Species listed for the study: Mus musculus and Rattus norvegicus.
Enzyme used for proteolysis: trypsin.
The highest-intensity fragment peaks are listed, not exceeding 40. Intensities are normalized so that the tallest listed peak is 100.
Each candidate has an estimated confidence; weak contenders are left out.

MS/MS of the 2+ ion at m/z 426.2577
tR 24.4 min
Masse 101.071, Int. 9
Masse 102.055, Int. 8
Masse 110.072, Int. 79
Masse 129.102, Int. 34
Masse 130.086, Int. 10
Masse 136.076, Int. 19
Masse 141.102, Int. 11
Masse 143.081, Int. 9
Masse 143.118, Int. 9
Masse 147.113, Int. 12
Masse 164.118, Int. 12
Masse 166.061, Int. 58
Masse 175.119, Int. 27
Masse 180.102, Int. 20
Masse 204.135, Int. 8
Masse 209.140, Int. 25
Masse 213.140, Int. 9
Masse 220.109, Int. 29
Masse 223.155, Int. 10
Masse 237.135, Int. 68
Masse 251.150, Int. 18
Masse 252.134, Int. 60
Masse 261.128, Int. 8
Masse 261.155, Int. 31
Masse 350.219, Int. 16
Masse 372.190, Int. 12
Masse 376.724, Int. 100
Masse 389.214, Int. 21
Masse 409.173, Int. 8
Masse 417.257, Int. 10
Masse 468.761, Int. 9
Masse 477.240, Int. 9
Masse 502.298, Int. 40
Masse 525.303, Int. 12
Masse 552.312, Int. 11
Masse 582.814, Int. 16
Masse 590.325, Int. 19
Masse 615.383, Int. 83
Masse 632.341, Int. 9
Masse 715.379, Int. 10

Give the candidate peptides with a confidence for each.
VHLLQGGK
Estimated confidence: 99%
Could also be: none found

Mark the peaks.
101.071 imm Q, 110.072 imm H, 129.102 y1-H2O, 130.086 y1-NH3, 147.113 y1, 204.135 y2, 209.140 a2, 223.155 int HL-CO, 237.135 b2, 251.150 int HL, 261.155 y3, 350.219 b3, 372.190 y4-NH3, 376.724 y7^2, 389.214 y4, 417.257 p-H2O^2, 502.298 y5, 615.383 y6

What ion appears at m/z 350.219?
The signal at m/z 350.219 corresponds to b3, namely the first 3 residues (VHL), charge 1+.